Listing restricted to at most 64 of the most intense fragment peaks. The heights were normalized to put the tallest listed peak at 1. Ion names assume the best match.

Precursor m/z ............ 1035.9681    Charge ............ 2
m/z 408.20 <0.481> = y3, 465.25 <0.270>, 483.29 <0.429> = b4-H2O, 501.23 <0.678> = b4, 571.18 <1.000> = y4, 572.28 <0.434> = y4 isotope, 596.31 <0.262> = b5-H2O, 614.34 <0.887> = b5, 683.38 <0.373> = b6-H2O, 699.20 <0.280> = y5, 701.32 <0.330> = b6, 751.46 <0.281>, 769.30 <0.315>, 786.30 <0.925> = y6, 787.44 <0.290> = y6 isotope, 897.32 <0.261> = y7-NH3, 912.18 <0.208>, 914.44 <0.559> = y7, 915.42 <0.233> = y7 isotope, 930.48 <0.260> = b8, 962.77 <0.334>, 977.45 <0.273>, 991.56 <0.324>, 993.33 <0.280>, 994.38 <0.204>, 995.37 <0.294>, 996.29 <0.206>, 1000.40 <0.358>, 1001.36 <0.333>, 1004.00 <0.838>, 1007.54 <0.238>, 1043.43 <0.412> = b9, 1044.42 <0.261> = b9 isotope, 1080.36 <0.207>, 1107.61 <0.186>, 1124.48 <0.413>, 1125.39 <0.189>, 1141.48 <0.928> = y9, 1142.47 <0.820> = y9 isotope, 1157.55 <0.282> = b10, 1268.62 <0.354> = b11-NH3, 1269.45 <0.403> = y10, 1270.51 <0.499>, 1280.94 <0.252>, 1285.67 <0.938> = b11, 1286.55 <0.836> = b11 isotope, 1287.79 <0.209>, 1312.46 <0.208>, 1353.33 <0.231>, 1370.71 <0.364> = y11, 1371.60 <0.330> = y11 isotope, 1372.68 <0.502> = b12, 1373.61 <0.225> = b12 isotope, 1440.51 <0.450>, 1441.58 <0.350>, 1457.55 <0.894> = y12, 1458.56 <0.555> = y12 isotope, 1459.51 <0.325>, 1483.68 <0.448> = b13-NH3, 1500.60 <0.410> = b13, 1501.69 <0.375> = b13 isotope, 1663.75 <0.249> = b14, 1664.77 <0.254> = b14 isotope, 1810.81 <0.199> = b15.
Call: [+42.0106]-ELTDISTQLNQSQYM[+15.9949]NQ (85%)
Formula: C85H135N23O35S | Precursor mass error: +0.2 ppm | Share of listed intensity explained: 68% | Cleavages seen: 12 of 16 | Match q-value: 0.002 | Protein match: RNA helicase (TCDM_04204, V5B1V6) | Location: 420-436 | Species: Trypanosoma cruzi | Measured neutral mass: 2069.922 Da

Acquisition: The origin of the sample is Trypanosoma cruzi Dm28c. The digest was prepared with trypsin. Measurements were performed with LTQ Orbitrap XL ETD as the instrument. The fragment scans are low resolution (about ±0.5 m/z).